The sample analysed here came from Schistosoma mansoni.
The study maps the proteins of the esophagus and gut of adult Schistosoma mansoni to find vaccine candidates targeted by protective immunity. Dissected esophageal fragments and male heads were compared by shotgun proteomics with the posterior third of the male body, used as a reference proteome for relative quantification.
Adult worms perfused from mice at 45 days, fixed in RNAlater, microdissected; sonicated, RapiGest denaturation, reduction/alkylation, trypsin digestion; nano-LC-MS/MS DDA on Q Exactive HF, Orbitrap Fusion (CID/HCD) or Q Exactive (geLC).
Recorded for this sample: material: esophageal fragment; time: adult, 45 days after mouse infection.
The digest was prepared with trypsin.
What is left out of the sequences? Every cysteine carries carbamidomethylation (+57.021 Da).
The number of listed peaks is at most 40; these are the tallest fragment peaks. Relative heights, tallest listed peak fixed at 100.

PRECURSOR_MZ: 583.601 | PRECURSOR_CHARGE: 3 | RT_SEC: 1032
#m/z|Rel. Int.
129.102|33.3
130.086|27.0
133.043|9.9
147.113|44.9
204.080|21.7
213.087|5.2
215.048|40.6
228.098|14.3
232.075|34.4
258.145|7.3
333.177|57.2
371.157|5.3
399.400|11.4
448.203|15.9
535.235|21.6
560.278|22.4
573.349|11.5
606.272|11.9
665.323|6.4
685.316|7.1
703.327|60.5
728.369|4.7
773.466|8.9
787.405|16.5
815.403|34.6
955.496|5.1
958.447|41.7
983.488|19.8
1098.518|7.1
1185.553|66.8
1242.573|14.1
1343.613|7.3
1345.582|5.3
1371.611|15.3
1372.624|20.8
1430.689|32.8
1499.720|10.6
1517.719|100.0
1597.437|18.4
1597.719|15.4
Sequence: ACSTNTRPSAPASDGEK
Probability correct: 99%
PTMs: only the fixed ones | Molecular formula: C68H113N23O29S | Calculated mass: 1747.7795 Da | Explained intensity: 60% | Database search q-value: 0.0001 | Protein match: Coatomer subunit beta (A0A3Q0KKR9) | Residues: 364-380 | Protein's organism: Schistosoma mansoni | Observed mass: 1747.781 Da
Matched peaks: y1-H2O at 129.102, y1-NH3 at 130.086, Imm-C(cam) at 133.043, y1 at 147.113, a2 at 204.080, b2 at 232.075, y2-H2O at 258.145, y3 at 333.177, int(PASD) at 371.157, y4 at 448.203, y5 at 535.235, y6 at 606.272, y13++ at 665.323, y7-H2O at 685.316, y7 at 703.327, y10 at 958.447, y14 at 1430.689, y15-H2O at 1499.720, y15 at 1517.719